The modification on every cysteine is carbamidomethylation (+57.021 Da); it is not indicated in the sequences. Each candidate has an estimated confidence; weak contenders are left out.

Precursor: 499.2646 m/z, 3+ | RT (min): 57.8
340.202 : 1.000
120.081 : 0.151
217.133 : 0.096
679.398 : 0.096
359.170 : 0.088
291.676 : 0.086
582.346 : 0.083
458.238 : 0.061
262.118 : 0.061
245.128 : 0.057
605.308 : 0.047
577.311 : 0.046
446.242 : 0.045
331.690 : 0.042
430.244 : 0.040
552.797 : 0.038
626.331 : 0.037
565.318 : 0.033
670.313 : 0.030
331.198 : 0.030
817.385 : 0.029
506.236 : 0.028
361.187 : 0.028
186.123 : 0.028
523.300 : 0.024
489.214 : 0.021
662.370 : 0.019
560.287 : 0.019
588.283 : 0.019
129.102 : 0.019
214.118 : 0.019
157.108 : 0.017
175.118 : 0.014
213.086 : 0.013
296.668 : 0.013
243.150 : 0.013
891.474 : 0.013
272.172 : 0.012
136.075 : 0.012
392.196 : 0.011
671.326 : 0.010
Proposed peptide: FPFNVPDPPGRPR (prob. 99%)
Monoisotopic mass: 1494.7732 Da; Precursor error: -0.8 ppm; Share of listed intensity explained: 93%; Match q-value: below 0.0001; Neutral mass: 1494.772 Da; Order not shown by the fragments: F1-P2, P6-D7, G10-R11
Peak labels:
340.202 : 1.000 [y(6)^2]
120.081 : 0.151 [immonium F]
217.133 : 0.096 [a(2)]
679.398 : 0.096 [y(6)]
359.170 : 0.088 [internal PFN]
291.676 : 0.086 [y(5)^2]
582.346 : 0.083 [y(5)]
458.238 : 0.061 [internal PFNV]
262.118 : 0.061 [internal FN]
245.128 : 0.057 [b(2)]
605.308 : 0.047 [b(5)]
577.311 : 0.046 [a(5)]
446.242 : 0.045 [y(8)^2]
331.690 : 0.042 [y(6)-NH3^2]
430.244 : 0.040 [unknown]
552.797 : 0.038 [y(10)^2]
626.331 : 0.037 [y(11)^2]
565.318 : 0.033 [y(5)-NH3]
670.313 : 0.030 [internal PFNVPD]
331.198 : 0.030 [unknown]
817.385 : 0.029 [b(7)]
506.236 : 0.028 [b(4)]
361.187 : 0.028 [internal FNV]
186.123 : 0.028 [internal NV-CO]
523.300 : 0.024 [unknown]
489.214 : 0.021 [b(4)-NH3]
662.370 : 0.019 [y(6)-NH3]
560.287 : 0.019 [unknown]
588.283 : 0.019 [b(5)-NH3]
129.102 : 0.019 [unknown]
214.118 : 0.019 [internal NV]
157.108 : 0.017 [y(1)-H2O]
175.118 : 0.014 [y(1)]
213.086 : 0.013 [internal PD]
296.668 : 0.013 [unknown]
243.150 : 0.013 [y(4)^2]
891.474 : 0.013 [y(8)]
272.172 : 0.012 [y(2)]
136.075 : 0.012 [unknown]
392.196 : 0.011 [b(3)]
671.326 : 0.010 [unknown]

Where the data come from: Species sampled: Nasonia vitripennis. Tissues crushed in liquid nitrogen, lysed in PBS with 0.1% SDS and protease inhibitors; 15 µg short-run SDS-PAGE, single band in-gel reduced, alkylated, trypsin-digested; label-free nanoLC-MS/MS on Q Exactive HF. Digestion was done with trypsin. For these measurements the instrument was Q Exactive HF.